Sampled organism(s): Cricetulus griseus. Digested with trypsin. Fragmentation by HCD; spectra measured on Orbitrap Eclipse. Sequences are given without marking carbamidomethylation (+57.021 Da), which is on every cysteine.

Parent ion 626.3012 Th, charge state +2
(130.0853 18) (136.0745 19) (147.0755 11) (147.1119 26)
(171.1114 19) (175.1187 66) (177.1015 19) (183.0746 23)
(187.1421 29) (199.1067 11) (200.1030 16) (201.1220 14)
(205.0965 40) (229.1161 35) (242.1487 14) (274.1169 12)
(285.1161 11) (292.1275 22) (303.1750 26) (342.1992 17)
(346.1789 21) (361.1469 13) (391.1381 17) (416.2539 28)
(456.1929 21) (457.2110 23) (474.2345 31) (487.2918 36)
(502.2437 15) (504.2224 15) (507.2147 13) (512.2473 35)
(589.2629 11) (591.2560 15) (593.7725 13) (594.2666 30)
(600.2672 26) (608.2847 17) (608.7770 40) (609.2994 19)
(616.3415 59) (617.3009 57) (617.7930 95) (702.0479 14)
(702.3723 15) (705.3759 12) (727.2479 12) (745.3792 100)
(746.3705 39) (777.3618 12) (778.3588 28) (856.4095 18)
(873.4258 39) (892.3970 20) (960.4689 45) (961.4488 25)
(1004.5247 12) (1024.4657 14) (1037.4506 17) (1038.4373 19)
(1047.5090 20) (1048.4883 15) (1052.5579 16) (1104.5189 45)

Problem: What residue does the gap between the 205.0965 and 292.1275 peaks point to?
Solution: The gap comes to 87.0310. The residue that fits is serine (S), residue mass 87.0320.

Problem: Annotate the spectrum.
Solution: 175.12 = y1 +R; 303.18 = y2 +Q; 416.25 = y3 +L; 487.29 = y4 +A; 616.34 = y5 +E; 745.38 = y6 +E; 873.43 = y7 +Q; 960.47 = y8 +S; 1047.51 = y9 +S; 1104.52 = y10 +G; 205.10 = b2 +FG; 292.13 = b3 +S; 507.21 = b5 +SQ; 856.41 = y7-NH3; 274.12 = b3-H2O; 361.15 = b4-H2O; 177.10 = a2; 617.30 = precursor-H2O++; 617.79 = precursor-NH3++; 242.15 = LQ internal

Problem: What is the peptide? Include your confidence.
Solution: FGSSQEEALQR, 0.99

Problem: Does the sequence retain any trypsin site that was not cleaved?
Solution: Missed sites: 0.

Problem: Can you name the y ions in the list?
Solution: y1, y2, y3, y4, y5, y6, y7, y8, y9 and y10.

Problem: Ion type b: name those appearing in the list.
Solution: b2, b3 and b5.

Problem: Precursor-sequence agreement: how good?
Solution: The computed m/z is 626.3018; the error is therefore -1.0 ppm.